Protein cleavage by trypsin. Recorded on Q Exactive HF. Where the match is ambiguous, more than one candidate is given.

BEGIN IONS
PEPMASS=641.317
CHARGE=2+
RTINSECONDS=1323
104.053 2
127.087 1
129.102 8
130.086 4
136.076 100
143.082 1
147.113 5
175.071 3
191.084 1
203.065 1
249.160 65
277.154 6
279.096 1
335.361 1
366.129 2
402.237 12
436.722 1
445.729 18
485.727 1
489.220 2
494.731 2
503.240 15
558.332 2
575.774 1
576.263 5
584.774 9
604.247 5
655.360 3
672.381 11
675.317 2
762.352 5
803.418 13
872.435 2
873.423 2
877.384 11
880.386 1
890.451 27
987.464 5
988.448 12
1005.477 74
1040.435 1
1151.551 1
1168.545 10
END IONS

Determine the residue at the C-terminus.
Lysine [K].

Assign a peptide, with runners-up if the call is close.
LYN[Deamidated]SMNRPGTK (prob. 99%)

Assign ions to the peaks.
104.053 is M immonium, 129.102 is y1-H2O+, 130.086 is y1-NH3+, 136.076 is Y immonium, 147.113 is y1+, 175.071 is int N[Deamidated]S-CO, 203.065 is int N[Deamidated]S, 249.160 is a2+, 277.154 is b2+, 279.096 is int YN[Deamidated], 366.129 is int YN[Deamidated]S, 402.237 is y4+, 436.722 is y8-H2O++, 445.729 is y8++, 489.220 is b8++, 494.731 is y9-NH3++, 503.240 is y9++, 558.332 is y5+, 575.774 is y10-H2O++, 576.263 is y10-NH3++, 584.774 is y10++, 655.360 is y6-NH3+, 672.381 is y6+, 803.418 is y7+, 872.435 is y8-H2O+, 873.423 is y8-NH3+, 880.386 is b7+, 890.451 is y8+, 987.464 is y9-H2O+, 988.448 is y9-NH3+, 1005.477 is y9+, 1168.545 is y10+

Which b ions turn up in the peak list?
b2, b7 and b8.